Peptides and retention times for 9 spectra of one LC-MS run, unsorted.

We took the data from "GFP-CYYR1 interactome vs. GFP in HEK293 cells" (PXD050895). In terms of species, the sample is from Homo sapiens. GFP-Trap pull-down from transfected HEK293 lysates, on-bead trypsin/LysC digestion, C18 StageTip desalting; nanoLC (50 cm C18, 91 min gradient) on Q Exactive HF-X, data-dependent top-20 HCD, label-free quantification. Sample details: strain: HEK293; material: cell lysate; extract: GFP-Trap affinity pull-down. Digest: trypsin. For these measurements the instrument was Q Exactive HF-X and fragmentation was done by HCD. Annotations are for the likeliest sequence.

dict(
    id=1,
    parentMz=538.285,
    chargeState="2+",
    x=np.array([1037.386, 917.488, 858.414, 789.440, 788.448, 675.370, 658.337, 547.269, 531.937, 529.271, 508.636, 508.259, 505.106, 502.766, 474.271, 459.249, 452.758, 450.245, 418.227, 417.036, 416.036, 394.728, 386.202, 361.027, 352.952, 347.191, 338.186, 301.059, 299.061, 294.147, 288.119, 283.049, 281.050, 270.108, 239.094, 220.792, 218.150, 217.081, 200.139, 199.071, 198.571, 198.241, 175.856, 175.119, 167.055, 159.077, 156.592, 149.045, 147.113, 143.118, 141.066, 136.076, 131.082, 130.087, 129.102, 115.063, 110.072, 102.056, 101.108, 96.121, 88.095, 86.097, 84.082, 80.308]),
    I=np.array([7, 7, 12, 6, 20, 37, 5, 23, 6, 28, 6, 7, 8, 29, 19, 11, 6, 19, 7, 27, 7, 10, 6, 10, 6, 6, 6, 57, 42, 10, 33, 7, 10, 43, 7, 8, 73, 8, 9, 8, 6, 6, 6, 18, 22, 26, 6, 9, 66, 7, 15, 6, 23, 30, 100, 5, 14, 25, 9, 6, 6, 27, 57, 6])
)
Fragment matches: 84.08 = Imm-K-NH3, 86.10 = Imm-L/I, 101.11 = Imm-K, 102.06 = Imm-E, 129.10 = y1-H2O, 130.09 = y1-NH3, 131.08 = a2, 141.07 = b2-H2O, 147.11 = y1, 159.08 = b2, 199.07 = internal SE-H2O, 200.14 = y2-H2O, 217.08 = internal SE, 218.15 = y2, 270.11 = b3-H2O, 288.12 = b3, 338.19 = y6^2+, 347.19 = y3, 394.73 = y7^2+, 418.23 = y4, 450.25 = y8-H2O^2+, 459.25 = y8^2+, 502.77 = y9^2+, 529.27 = prec-H2O^2+, 547.27 = y5, 658.34 = b6, 675.37 = y6, 788.45 = y7, 858.41 = b8, 917.49 = y8
Rank 1: ASEIKEAEAK
ID confidence: 0.99
Lower-ranked matches: n/a
Recorded at 17.5 min

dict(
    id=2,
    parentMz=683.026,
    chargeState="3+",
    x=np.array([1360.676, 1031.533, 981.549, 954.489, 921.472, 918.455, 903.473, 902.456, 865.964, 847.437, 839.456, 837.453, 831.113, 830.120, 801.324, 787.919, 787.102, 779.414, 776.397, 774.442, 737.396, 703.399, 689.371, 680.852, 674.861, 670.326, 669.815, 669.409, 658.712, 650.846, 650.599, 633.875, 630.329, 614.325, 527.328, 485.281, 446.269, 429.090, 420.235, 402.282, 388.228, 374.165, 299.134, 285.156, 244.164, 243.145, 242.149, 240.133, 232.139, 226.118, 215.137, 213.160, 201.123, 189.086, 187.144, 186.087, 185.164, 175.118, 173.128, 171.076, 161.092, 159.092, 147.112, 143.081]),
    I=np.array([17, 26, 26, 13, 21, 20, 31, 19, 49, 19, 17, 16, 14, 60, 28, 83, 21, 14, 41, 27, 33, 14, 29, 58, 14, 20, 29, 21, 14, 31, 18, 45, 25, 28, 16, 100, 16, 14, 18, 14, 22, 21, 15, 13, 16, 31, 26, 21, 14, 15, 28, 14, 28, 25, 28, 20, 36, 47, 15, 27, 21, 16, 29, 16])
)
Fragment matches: 161.09 = a2, 171.08 = b2-H2O, 175.12 = y1, 189.09 = b2, 232.14 = y2, 285.16 = internal QGV, 299.13 = b3-H2O, 374.17 = b4, 446.27 = y4, 630.33 = y11^2+, 680.85 = y12^2+, 703.40 = y6, 737.40 = y13^2+, 774.44 = y7, 779.41 = y14-NH3^2+, 787.92 = y14^2+, 837.45 = y15^2+, 865.96 = y16^2+, 903.47 = y8, 921.47 = y17-NH3^2+, 1031.53 = y9
Rank 1: STQGVTLTDLQEAEKTIGR
ID confidence: 0.99
Lower-ranked matches: n/a
Recorded at 64.7 min

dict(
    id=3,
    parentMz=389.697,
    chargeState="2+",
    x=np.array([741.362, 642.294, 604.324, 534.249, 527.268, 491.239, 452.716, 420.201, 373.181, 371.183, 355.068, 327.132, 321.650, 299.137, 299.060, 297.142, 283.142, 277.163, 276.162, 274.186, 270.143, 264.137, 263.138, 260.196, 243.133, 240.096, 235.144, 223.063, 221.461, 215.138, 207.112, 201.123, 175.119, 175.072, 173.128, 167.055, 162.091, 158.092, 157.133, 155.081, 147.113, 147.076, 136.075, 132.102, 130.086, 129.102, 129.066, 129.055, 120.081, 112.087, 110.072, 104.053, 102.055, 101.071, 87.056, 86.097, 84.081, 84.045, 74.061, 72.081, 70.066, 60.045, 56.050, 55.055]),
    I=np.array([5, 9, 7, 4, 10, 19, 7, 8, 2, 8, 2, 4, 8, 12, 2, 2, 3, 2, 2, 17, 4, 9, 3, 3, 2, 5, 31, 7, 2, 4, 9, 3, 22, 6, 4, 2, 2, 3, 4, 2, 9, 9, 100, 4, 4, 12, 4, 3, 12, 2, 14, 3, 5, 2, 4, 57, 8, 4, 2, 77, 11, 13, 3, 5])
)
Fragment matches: 60.05 = a1, 86.10 = Imm-L/I, 87.06 = Imm-N, 104.05 = Imm-M, 112.09 = Imm-R-NH3, 147.08 = a2, 158.09 = y1-NH3, 175.07 = b2, 175.12 = y1, 270.14 = b3-H2O, 420.20 = y3, 491.24 = y4, 604.32 = y5
Rank 1: SSLAMNR
ID confidence: 0.95
Lower-ranked matches: n/a
Recorded at 22.6 min

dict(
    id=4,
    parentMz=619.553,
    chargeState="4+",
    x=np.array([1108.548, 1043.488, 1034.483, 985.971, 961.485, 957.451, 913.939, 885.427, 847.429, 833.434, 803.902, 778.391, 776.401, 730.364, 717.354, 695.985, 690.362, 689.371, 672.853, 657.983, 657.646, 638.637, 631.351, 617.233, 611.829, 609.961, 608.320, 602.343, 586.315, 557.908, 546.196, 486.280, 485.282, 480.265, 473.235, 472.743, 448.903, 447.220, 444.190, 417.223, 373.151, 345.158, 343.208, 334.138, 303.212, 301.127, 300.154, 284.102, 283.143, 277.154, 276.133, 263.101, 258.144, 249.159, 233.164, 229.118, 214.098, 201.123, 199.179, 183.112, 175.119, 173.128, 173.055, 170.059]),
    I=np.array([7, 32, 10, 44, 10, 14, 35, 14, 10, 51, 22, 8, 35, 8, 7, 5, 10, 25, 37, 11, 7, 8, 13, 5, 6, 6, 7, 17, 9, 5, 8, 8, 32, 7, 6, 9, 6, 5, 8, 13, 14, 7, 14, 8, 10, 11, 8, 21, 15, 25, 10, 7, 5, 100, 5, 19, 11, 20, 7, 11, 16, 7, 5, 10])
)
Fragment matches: 173.06 = internal DG, 175.12 = y1, 201.12 = internal LD-CO, 229.12 = internal LD, 249.16 = a2, 258.14 = internal KE, 263.10 = internal FD, 277.15 = b2, 448.90 = y10^3+, 602.34 = y4, 638.64 = y15^3+, 657.65 = y16^3+, 657.98 = y16^3+ M+1, 672.85 = y10^2+, 695.99 = y17^3+, 717.35 = y5, 730.36 = y11^2+, 803.90 = y12^2+, 885.43 = y13^2+, 913.94 = y14^2+, 957.45 = y15^2+, 985.97 = y16^2+, 1034.48 = y17-H2O^2+, 1043.49 = y17^2+
Rank 1: YILDGSGYFDVRDKEDQWIR
ID confidence: 0.99
Lower-ranked matches: n/a
Recorded at 71.6 min

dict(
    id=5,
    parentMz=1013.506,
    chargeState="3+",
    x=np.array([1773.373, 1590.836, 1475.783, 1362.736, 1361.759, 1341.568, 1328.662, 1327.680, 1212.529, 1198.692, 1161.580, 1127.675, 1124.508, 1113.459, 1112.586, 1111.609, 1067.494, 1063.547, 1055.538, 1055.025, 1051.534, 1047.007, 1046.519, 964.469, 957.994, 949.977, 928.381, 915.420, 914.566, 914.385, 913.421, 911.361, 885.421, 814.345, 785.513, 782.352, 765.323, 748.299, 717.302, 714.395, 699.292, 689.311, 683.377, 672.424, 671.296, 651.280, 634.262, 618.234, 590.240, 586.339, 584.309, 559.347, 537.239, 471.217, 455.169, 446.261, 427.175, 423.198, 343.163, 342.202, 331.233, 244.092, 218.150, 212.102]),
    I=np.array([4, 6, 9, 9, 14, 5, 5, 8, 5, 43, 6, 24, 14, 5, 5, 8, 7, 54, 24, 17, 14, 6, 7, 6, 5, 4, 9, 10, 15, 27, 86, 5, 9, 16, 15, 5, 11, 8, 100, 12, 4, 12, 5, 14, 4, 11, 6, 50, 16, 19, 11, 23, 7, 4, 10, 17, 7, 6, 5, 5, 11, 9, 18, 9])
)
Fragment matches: 212.10 = internal PN, 218.15 = y2, 331.23 = y3, 342.20 = internal VEL, 343.16 = internal NVE, 423.20 = internal PGGPN, 427.18 = a4, 446.26 = y4, 455.17 = b4, 537.24 = internal PGGPNN, 559.35 = y5, 590.24 = a5, 618.23 = b5, 672.42 = y6, 689.31 = a6, 699.29 = b6-H2O, 717.30 = b6, 782.35 = b15^2+, 785.51 = y7, 814.35 = b7, 885.42 = a8, 913.42 = b8, 914.57 = y8, 957.99 = y17^2+, 1055.03 = y20-NH3^2+, 1063.55 = y20^2+, 1067.49 = b10, 1124.51 = b11, 1127.68 = y10, 1198.69 = y11, 1361.76 = y12, 1475.78 = y13
Rank 1: MADHYVPVPGGPNNNNYANVELILDIAK
ID confidence: 0.99
Lower-ranked matches: n/a
Recorded at 87.2 min

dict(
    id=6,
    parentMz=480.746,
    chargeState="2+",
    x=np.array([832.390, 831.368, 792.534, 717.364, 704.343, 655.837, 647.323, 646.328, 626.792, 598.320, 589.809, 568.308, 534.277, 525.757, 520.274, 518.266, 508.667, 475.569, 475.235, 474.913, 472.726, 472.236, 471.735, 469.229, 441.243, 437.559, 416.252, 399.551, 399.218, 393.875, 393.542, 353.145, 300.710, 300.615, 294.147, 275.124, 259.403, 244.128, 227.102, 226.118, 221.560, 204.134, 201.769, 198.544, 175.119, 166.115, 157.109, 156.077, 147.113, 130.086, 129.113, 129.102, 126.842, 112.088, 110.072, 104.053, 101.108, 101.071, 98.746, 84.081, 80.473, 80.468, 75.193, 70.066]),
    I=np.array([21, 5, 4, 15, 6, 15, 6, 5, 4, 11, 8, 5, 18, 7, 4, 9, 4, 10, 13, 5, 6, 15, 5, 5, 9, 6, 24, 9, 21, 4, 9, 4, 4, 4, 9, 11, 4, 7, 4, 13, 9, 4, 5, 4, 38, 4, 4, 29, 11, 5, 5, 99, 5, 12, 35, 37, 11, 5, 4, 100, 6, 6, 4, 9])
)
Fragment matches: 84.08 = Imm-K-NH3, 101.07 = Imm-Q, 101.11 = a1, 112.09 = Imm-R-NH3, 129.11 = Imm-R, 157.11 = y1-H2O, 175.12 = y1, 226.12 = b2-H2O, 227.10 = b2-NH3, 244.13 = b2, 471.74 = prec-H2O^2+, 472.24 = prec-NH3^2+, 518.27 = y5, 646.33 = y6, 717.36 = y7, 832.39 = y8
Rank 1: KDAQSNAAR
ID confidence: 0.99
Lower-ranked matches: n/a
Recorded at 15.0 min

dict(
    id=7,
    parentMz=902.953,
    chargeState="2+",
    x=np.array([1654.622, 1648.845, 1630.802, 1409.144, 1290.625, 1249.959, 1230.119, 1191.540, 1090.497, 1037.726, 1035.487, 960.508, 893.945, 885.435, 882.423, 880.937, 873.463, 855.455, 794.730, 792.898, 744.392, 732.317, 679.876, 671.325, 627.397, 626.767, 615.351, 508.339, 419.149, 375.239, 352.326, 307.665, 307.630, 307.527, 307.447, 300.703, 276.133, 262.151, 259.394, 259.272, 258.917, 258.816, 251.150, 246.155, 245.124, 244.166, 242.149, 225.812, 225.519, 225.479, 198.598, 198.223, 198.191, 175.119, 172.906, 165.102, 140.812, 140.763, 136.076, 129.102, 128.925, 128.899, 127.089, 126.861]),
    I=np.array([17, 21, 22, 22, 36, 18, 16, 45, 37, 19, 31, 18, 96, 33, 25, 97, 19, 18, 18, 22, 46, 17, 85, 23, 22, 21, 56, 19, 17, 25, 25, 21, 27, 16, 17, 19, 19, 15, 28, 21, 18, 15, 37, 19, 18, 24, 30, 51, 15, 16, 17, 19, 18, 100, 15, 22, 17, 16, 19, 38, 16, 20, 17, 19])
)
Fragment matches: 175.12 = y1, 245.12 = y2-NH3, 262.15 = y2, 375.24 = y3, 615.35 = y10^2+, 679.88 = y11^2+, 732.32 = b6, 744.39 = y12^2+, 855.46 = y7-H2O, 893.95 = prec-H2O^2+, 960.51 = y8, 1630.80 = b14
Rank 1: TSEEERISLQQELSR
ID confidence: 0.99
Lower-ranked matches: n/a
Recorded at 44.3 min

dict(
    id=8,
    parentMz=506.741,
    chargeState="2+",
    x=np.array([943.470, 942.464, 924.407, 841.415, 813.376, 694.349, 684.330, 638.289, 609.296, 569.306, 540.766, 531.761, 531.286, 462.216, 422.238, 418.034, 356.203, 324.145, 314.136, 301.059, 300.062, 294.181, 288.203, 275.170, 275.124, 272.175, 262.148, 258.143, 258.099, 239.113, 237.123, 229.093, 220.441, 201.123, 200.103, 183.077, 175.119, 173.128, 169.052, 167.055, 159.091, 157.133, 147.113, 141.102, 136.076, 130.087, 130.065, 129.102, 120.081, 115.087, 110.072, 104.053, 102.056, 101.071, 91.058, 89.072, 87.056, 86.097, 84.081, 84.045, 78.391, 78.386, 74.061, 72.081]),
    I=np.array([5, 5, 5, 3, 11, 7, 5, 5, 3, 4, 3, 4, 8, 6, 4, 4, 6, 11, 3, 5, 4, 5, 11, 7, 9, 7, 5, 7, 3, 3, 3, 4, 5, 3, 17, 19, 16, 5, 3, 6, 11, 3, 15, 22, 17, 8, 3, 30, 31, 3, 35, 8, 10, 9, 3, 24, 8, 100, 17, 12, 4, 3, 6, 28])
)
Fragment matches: 84.05 = Imm-E-H2O, 84.08 = Imm-K-NH3, 101.07 = Imm-Q, 102.06 = Imm-E, 120.08 = Imm-F, 129.10 = y1-H2O, 130.09 = y1-NH3, 147.11 = y1, 183.08 = b2-NH3, 200.10 = b2, 258.14 = y2-NH3, 275.17 = y2, 422.24 = y3, 462.22 = y7-H2O^2+, 569.31 = y4, 684.33 = y5, 813.38 = y6, 924.41 = y7-NH3
Rank 1: AQEDFFQK
ID confidence: 0.99
Lower-ranked matches: n/a
Recorded at 38.8 min

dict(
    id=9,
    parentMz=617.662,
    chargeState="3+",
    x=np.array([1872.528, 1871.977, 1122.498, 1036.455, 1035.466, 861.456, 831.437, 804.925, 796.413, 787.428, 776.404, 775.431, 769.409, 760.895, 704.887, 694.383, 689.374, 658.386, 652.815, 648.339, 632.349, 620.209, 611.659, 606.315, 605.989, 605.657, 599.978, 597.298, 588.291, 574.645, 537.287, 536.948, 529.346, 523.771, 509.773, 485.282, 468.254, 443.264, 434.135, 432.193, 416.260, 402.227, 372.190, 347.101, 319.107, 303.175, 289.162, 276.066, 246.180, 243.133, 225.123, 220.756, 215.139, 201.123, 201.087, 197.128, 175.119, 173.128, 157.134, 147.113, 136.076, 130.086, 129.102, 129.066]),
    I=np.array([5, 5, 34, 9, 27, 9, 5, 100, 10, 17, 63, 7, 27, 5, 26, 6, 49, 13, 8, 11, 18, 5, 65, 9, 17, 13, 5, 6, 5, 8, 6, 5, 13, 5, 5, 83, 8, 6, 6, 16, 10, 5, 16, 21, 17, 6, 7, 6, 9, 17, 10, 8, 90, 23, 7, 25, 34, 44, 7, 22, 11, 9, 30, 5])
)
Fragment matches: 175.12 = y1, 201.09 = internal AE, 215.14 = a2, 225.12 = b2-H2O, 243.13 = b2, 303.18 = y2, 416.26 = y3, 523.77 = b9-H2O^2+, 529.35 = y4, 536.95 = y13^3+, 537.29 = y13^3+ M+1, 574.65 = y14^3+, 588.29 = b10-H2O^2+, 597.30 = b10^2+, 611.66 = prec-H2O^3+, 648.34 = y10^2+, 652.82 = b11-H2O^2+, 658.39 = y5, 694.38 = b6-H2O, 704.89 = y11^2+, 760.90 = y12-NH3^2+, 769.41 = y12^2+, 787.43 = y6, 796.41 = y13-NH3^2+, 804.93 = y13^2+, 831.44 = b7-H2O, 861.46 = y14^2+
Rank 1: ELAELRHSQEELLQR
ID confidence: 0.99
Lower-ranked matches: n/a
Recorded at 43.5 min